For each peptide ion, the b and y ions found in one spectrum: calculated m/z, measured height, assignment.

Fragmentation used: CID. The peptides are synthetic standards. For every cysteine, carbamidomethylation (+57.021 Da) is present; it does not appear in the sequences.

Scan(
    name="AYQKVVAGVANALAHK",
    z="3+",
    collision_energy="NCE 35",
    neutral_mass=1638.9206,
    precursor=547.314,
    Mz=[1356.76,1285.73,1277.77,1172.64,1149.67,1101.61,1050.61,987.56,951.54,916.53,880.50,823.48,817.46,784.95,760.44,747.41,724.41,703.42,689.40,678.89,653.37,643.37,639.39,590.33,586.82,575.34,551.31,539.33,525.81,494.28,491.26,476.27,468.29,458.77,440.75,412.24,409.23,380.72,363.17,362.71,355.21,345.20,327.19,295.67,284.17,270.17,246.13,235.11,234.65,178.11],
    rel=[0.02,0.01,0.01,0.02,0.01,0.01,0.02,0.10,0.07,0.32,0.19,0.06,0.56,0.05,0.24,0.50,0.81,0.41,0.32,0.08,1.00,0.07,0.43,0.17,0.25,0.38,0.05,0.21,0.64,0.16,0.09,0.16,0.38,0.14,0.20,0.10,0.16,0.03,0.38,0.38,0.20,0.03,0.22,0.01,0.09,0.03,0.01,0.10,0.01,0.01],
    ion=["b14","b13","y13","b12","y12","b11","y11","b10","y10","b9","y9","y8","b8","y15++","b7","b15++","y7","y14++","b6","b14++","y6","b13++","y13++","b5","b12++","y12++","b11++","y5","y11++","b10++","b4","y10++","y4","b9++","y9++","y8++","b8++","b7++","b3","y7++","y3","b6++","y6++","b5++","y2","y5++","b4++","b2","y4++","y3++"]
)

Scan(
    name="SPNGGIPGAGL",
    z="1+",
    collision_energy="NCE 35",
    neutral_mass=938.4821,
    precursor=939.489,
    Mz=[852.46,808.39,755.40,751.37,680.34,641.36,623.31,584.34,527.32,526.26,414.23,413.18,356.16,317.18,299.14],
    rel=[0.01,0.08,0.04,0.29,0.02,0.03,0.02,0.01,0.05,0.40,1.00,0.03,0.01,0.01,0.01],
    ion=["y10","b10","y9","b9","b8","y8","b7","y7","y6","b6","y5","b5","b4","y4","b3"]
)

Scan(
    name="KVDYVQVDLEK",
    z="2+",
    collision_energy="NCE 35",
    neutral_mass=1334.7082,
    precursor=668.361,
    Mz=[1207.62,1189.61,1108.55,1060.57,993.53,947.48,832.46,830.46,733.39,731.39,605.33,604.31,603.33,595.31,554.78,530.79,506.26,504.27,497.27,416.73,389.24,367.20,366.20,343.20,303.17,302.17,276.16,228.17],
    rel=[0.68,0.41,1.00,0.28,0.62,0.72,0.25,0.41,0.14,0.35,0.36,0.10,0.26,0.03,0.01,0.01,0.12,0.33,0.01,0.01,0.47,0.01,0.01,0.24,0.01,0.01,0.10,0.05],
    ion=["y10","b10","y9","b9","y8","b8","b7","y7","b6","y6","b5","y10++","y5","b10++","y9++","b9++","b4","y4","y8++","b7++","y3","b6++","y6++","b3","b5++","y5++","y2","b2"]
)

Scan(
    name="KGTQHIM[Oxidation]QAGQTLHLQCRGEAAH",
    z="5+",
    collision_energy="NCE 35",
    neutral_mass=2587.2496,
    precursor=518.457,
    Mz=[1392.68,1196.58,1181.58,1178.55,1151.55,1068.53,1053.03,1041.49,1018.99,1011.50,962.45,940.47,928.41,894.96,888.93,824.90,820.73,812.41,811.73,801.72,800.35,789.38,788.05,774.39,768.04,764.38,760.87,725.35,705.86,702.35,696.84,679.66,665.37,650.32,649.32,646.32,641.97,640.32,598.80,596.98,592.96,589.78,554.29,552.29,550.27,534.77,526.59,521.25,506.26,484.22,470.91,470.74,464.90,464.71,433.22,431.22,427.19,415.23,406.71,400.68,399.53,393.52,356.85,333.19,314.16,298.15,287.17,276.65,271.47,227.11,222.46,214.11,214.10,208.12,186.12,156.08],
    rel=[0.01,0.01,0.01,0.01,0.01,0.01,0.01,0.01,0.01,0.01,0.01,0.01,0.03,0.01,0.02,0.12,0.01,0.02,0.03,0.01,0.02,0.17,0.05,0.01,0.01,0.02,0.03,0.04,0.08,0.01,0.23,0.06,0.03,0.05,0.23,0.12,0.29,0.18,0.12,0.04,0.18,0.87,0.04,0.22,0.14,0.07,0.11,0.04,1.00,0.06,0.05,0.05,0.08,0.08,0.06,0.07,0.09,0.02,0.07,0.02,0.02,0.27,0.01,0.04,0.01,0.03,0.01,0.04,0.01,0.02,0.01,0.01,0.01,0.01,0.01,0.11],
    ion=["y12","b11","b21++","y10","y20++","b10","b18++","y9","y18++","b9","y17++","b8","y8","b16++","y16++","y15++","y22+++","b7","b22+++","y21+++","y7","y14++","b21+++","b14++","y20+++","b20+++","y13++","y19+++","b13++","b18+++","y12++","y18+++","b6","b17+++","b12++","y11++","y17+++","y6","b11++","b16+++","y16+++","y10++","b15+++","b5","y15+++","b10++","y14+++","y9++","b9++","y5","b13+++","b8++","y12+++","y8++","b12+++","y11+++","y4","b4","b7++","y7++","b11+++","y10+++","b10+++","b6++","b8+++","y3","b3","b5++","b7+++","y2","b6+++","y6+++","y4++","b4++","b2","y1"]
)

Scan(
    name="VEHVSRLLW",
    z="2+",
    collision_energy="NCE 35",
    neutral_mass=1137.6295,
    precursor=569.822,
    Mz=[1039.57,934.55,910.53,821.46,773.47,708.38,674.40,587.37,552.28,520.29,467.78,465.25,455.77,431.27,411.24,387.24,366.18,354.69,318.18,294.19,233.13,229.12,205.10],
    rel=[0.01,0.25,0.05,0.13,0.18,0.05,0.24,0.04,0.30,0.23,0.61,0.11,1.00,0.02,0.26,0.01,0.17,0.05,0.07,0.01,0.01,0.02,0.11],
    ion=["y8","b8","y7","b7","y6","b6","y5","y4","b5","y8++","b8++","b4","y7++","y3","b7++","y6++","b3","b6++","y2","y4++","b4++","b2","y1"]
)

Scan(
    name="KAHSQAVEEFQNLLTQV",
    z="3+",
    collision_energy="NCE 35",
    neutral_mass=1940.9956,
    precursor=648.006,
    Mz=[1482.73,1390.72,1319.68,1255.61,1220.62,1127.55,1091.57,980.48,962.53,912.97,907.46,871.94,851.44,848.94,815.46,798.41,741.87,722.39,687.40,685.33,628.31,623.33,573.36,564.28,552.29,490.74,460.28,426.22,424.23,361.70,347.19,337.20,312.17,246.14,200.14],
    rel=[0.01,0.01,0.01,0.01,0.01,0.01,0.01,0.01,0.01,1.00,0.01,0.01,0.02,0.63,0.03,0.96,0.33,0.03,0.03,0.11,0.11,0.02,0.02,0.10,0.02,0.05,0.03,0.04,0.01,0.06,0.08,0.01,0.01,0.04,0.01],
    ion=["b13","y12","y11","b11","y10","b10","y9","b9","y8","b16++","y16++","y15++","b8","b15++","y7","b14++","b13++","b7","y6","b12++","b11++","b6","y5","b10++","b5","b9++","y4","b8++","b4","b7++","y3","b3","b6++","y2","b2"]
)